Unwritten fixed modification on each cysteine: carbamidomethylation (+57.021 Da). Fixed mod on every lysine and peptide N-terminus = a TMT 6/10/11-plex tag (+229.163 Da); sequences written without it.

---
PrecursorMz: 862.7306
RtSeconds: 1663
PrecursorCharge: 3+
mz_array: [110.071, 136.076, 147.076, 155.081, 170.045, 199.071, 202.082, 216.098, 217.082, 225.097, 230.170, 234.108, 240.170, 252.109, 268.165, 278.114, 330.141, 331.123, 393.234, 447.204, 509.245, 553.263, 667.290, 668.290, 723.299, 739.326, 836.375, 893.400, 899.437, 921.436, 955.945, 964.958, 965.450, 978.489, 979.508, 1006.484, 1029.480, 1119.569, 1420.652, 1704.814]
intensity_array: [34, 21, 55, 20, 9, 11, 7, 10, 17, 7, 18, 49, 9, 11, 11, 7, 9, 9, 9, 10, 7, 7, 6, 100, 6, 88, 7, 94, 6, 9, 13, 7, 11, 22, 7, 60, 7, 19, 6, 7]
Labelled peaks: 147.076 [y(1) +Q]; 234.108 [y(2) +S]; 393.234 [b(1) +Y]; 553.263 [b(2) +C]; 668.290 [b(3) +D]; 739.326 [b(4) +A]; 836.375 [b(5) +P]; 893.400 [b(6) +G]; 1006.484 [b(7) +L]; 1119.569 [b(8) +L]; 1420.652 [b(11) +GED]; 1704.814 [b(14) +GLN]; 921.436 [b(15)(2+) +H]; 964.958 [b(16)(2+) +S]; 216.098 [y(2)-H2O]; 217.082 [y(2)-NH3]; 330.141 [y(3)-H2O]; 331.123 [y(3)-NH3]; 955.945 [b(16)-H2O(2+)]; 1029.480 [b(17)-H2O(2+)]; 978.489 [a(7)]; 155.081 [internal PG]; 202.082 [internal NS]; 225.097 [internal HS]; 252.109 [internal NH]; 268.165 [internal PGL]; 278.114 [internal YN]; 110.071 [immonium H]; 136.076 [immonium Y]; 230.170 [tag ion]
Suggested sequence: YCDAPGLLGEDGLNHSFYNSQ 99%
Mods: only the fixed ones
Formula: C110[13C]4H165N28[15N]O38S
Precursor error: +0.2 ppm
Bonds covered: 14 of 20
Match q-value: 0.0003
Measured neutral mass: 2585.170 Da
Residues whose order the peaks leave open: G9-D11, G12-N14, F17-N19

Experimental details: Material from Gallus gallus was analysed. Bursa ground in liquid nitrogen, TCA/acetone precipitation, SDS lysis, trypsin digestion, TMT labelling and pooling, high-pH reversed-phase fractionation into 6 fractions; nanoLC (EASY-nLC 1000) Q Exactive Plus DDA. Conditions of this sample: strain: specific-pathogen-free chicken; material: bursa of Fabricius; fraction: 8. Digestion protease: trypsin. Acquisition details: instrument Q Exactive Plus, fragmentation HCD.